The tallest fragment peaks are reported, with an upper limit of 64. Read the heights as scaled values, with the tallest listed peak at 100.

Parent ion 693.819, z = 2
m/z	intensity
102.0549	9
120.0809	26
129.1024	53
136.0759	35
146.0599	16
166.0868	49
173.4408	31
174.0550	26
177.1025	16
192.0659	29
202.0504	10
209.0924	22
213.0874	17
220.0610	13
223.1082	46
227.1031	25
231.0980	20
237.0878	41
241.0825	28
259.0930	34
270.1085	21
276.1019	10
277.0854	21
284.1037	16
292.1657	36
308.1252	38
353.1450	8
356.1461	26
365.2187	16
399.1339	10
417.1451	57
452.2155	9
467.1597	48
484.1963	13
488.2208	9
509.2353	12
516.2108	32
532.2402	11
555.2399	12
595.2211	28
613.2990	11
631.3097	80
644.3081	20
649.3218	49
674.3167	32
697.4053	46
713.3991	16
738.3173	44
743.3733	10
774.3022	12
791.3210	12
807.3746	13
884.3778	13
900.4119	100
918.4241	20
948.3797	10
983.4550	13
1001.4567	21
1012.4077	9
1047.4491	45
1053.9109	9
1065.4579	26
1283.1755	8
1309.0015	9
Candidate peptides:
  EEYKVPDGM(ox)VGF (confidence 99%)
Modified residues: oxidation on M9 | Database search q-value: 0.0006 | From protein: Far upstream element-binding protein 1 (FUBP1, Q96AE4) | Position in protein: 103-114 | Taxon: Homo sapiens
What each peak is:
102.0549	9	a1
120.0809	26	immonium F
129.1024	53	unknown
136.0759	35	immonium Y
146.0599	16	unknown
166.0868	49	y1
173.4408	31	unknown
174.0550	26	unknown
177.1025	16	unknown
192.0659	29	unknown
202.0504	10	unknown
209.0924	22	unknown
213.0874	17	unknown
220.0610	13	unknown
223.1082	46	y2
227.1031	25	unknown
231.0980	20	a2
237.0878	41	unknown
241.0825	28	b2-H2O
259.0930	34	b2
270.1085	21	int. PDG
276.1019	10	unknown
277.0854	21	unknown
284.1037	16	unknown
292.1657	36	unknown
308.1252	38	unknown
353.1450	8	unknown
356.1461	26	unknown
365.2187	16	unknown
399.1339	10	unknown
417.1451	57	int. PDGM(ox)
452.2155	9	unknown
467.1597	48	unknown
484.1963	13	unknown
488.2208	9	unknown
509.2353	12	unknown
516.2108	32	int. PDGM(ox)V
532.2402	11	b4-H2O
555.2399	12	unknown
595.2211	28	unknown
613.2990	11	unknown
631.3097	80	b5-H2O
644.3081	20	unknown
649.3218	49	b5
674.3167	32	y7-CH4SO
697.4053	46	unknown
713.3991	16	unknown
738.3173	44	y7
743.3733	10	unknown
774.3022	12	unknown
791.3210	12	unknown
807.3746	13	unknown
884.3778	13	unknown
900.4119	100	b8-H2O
918.4241	20	b8
948.3797	10	unknown
983.4550	13	unknown
1001.4567	21	b9-CH4SO
1012.4077	9	unknown
1047.4491	45	b9-H2O
1053.9109	9	unknown
1065.4579	26	b9
1283.1755	8	unknown
1309.0015	9	unknown

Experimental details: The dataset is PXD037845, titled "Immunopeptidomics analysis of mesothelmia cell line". Derived from Homo sapiens. These peptides were analyzed without prior protease digestion. Which instrument? Orbitrap Fusion.